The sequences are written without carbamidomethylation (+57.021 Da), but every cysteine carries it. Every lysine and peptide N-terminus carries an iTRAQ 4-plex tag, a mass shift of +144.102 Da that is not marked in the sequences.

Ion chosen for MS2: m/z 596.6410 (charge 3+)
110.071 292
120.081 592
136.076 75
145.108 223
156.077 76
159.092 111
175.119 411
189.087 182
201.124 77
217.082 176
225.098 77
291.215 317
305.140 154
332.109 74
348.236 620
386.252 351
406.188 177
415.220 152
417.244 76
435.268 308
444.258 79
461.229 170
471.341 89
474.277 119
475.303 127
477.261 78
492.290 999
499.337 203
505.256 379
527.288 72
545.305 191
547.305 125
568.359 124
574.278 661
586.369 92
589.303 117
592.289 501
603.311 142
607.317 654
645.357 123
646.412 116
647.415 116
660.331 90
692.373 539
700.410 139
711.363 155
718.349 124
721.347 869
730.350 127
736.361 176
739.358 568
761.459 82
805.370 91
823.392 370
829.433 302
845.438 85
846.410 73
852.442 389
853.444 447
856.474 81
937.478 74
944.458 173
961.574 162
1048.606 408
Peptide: CTVSFLLSEDGSGK
Assignment confidence: 99%
Elemental formula: C71[13C]6H126N18[15N]2O26S
Cleavages seen: 13 of 13
From protein: Hexokinase-1 (Hk1, P17710)
Organism: Mus musculus
Residues the ladder does not order: none
Matched peaks: y1+ (291.215), y2+ (348.236), y3+ (435.268), y4+ (492.290), y5+ (607.317), y6+ (736.361), y7+ (823.392), b1+ (305.140), b2+ (406.188), b3+ (505.256), b4+ (592.289), b5+ (739.358), b6+ (852.442), y4-H2O+ (474.277), y5-H2O+ (589.303), y6-H2O+ (718.349), b4-H2O+ (574.278), b5-H2O+ (721.347), a3+ (477.261), a5+ (711.363), SE-CO internal (189.087), TV internal (201.124), SE internal (217.082), SED internal (332.109), immonium F (120.081), intact tag (145.108)

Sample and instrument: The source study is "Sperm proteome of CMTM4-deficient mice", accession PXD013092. The sample comes from Mus musculus. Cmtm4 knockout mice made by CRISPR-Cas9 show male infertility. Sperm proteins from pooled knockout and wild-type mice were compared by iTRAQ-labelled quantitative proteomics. Experimental condition: material: sperm; itraq mix: Cmtm4 knockout and wild type. The protease used was trypsin. The spectra were recorded on Q Exactive.